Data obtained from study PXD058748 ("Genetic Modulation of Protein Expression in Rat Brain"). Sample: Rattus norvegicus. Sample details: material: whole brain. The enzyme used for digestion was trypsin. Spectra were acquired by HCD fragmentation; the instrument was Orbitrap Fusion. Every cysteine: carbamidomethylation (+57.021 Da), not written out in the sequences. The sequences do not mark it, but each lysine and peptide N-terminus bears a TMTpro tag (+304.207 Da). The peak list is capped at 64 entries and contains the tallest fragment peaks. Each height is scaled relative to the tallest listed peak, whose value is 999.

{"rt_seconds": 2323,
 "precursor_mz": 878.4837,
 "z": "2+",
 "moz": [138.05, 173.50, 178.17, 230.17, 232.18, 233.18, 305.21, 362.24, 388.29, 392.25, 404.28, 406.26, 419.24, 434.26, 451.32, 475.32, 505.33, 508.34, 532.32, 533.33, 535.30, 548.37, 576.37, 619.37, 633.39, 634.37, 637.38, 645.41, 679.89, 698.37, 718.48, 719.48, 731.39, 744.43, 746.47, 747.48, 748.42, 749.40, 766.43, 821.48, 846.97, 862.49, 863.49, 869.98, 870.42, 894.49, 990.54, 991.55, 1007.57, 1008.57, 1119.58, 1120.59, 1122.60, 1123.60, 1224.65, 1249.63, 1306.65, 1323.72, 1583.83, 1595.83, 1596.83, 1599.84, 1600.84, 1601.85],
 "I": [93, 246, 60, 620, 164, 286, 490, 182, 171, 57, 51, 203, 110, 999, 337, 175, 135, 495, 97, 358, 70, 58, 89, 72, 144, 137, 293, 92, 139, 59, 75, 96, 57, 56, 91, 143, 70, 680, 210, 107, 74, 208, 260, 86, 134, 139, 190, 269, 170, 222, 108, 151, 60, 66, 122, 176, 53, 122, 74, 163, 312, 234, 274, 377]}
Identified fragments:
* 451.32 = y1+ +K
* 508.34 = y2+ +G
* 637.38 = y3+ +E
* 766.43 = y4+ +E
* 894.49 = y5+ +Q
* 1007.57 = y6+ +L
* 1122.60 = y7+ +D
* 434.26 = b1+ +E
* 533.33 = b2+ +V
* 634.37 = b3+ +T
* 749.40 = b4+ +D
* 990.54 = b6+ +LQ
* 1119.58 = b7+ +E
* 619.37 = y3-H2O+
* 748.42 = y4-H2O+
* 731.39 = b4-H2O+
* 406.26 = a1+
* 505.33 = a2+
* 869.98 = parent-NH3++
* 305.21 = intact tag
* 1123.60 = y7+ M+1
Candidate peptides:
1. EVTDLQEEGK (confidence 99%)
Chemical formula: C63[13C]14H128N14[15N]4O27
Protein: Parvin, beta (Predicted) (Parvb_predicted, A6HTB6)
Protein positions: 38-47
Stretches of unproven order: none